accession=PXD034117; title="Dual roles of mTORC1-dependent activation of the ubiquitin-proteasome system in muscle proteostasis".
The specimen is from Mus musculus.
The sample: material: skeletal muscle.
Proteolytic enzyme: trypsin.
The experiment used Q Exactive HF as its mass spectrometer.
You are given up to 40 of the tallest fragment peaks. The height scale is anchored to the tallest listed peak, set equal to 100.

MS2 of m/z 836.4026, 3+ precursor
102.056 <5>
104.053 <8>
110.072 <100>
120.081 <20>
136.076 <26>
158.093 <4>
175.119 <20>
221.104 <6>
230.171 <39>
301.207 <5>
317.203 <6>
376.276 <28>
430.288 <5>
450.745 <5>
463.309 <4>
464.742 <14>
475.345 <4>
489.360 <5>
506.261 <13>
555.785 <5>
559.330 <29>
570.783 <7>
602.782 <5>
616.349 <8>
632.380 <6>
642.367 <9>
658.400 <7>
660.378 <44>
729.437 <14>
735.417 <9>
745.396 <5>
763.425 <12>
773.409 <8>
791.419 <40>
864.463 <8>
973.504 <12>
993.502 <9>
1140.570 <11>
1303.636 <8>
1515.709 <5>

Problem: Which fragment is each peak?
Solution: 102.056 is Imm-E, 104.053 is Imm-M, 110.072 is Imm-H, 120.081 is Imm-F, 136.076 is Imm-Y, 158.093 is y1-17, 175.119 is y1, 230.171 is tag ion, 317.203 is b1, 430.288 is b2, 464.742 is b6^2+, 559.330 is b3, 602.782 is b8^2+, 632.380 is a4, 642.367 is b4-18, 660.378 is b4, 735.417 is y6, 763.425 is a5, 773.409 is b5-18, 791.419 is b5, 864.463 is y7, 993.502 is y8, 1140.570 is y9, 1303.636 is y10, 1515.709 is y12-64

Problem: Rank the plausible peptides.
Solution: (tmt)-SIETMHM(ox)EYFEEAVNYLR (confidence 0.99)

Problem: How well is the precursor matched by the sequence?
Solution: The expected m/z is 836.3977, making the error +5.9 ppm.